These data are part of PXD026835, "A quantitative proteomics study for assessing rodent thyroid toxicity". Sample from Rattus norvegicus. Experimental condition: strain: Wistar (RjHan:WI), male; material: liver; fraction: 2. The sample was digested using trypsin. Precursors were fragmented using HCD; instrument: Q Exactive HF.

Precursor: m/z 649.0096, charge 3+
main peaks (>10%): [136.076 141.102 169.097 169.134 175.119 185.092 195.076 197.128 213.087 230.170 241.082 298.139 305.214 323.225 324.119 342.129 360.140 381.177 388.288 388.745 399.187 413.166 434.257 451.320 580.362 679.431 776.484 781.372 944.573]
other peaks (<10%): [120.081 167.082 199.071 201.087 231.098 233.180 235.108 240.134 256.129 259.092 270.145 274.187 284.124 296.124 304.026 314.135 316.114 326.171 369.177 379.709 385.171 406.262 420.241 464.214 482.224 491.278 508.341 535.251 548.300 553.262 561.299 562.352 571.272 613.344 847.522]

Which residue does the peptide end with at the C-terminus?
K = lysine.

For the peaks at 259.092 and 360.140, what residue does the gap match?
Delta = 101.048; match: threonine (T) (residue mass 101.048).

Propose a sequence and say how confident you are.
(ac)-SETAPAETTAPAPVEK(tmtpro) (0.99)

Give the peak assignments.
231.098: a2, 240.134: internal-APA, 241.082: b2-H2O, 259.092: b2, 270.145: internal-TAP, 298.139: internal-PAE, 305.214: whole tag, 326.171: internal-PVE, 342.129: b3-H2O, 360.140: b3, 369.177: internal-APAE, 388.745: y4 2+, 399.187: internal-ETAP, 413.166: b4-H2O, 451.320: y1, 562.352: y2-H2O, 571.272: internal-PAETTA, 580.362: y2, 679.431: y3, 776.484: y4, 847.522: y5, 944.573: y6

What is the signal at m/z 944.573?
The peak at m/z 944.573 is y6: the last 6 residues (PAPVEK), charge 1+.

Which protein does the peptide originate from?
Histone H1.5 (H1-5, D3ZBN0), residues 2 to 17.

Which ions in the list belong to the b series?
b2 and b3.

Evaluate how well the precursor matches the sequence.
With a calculated m/z of 649.0077, the error comes to +2.9 ppm.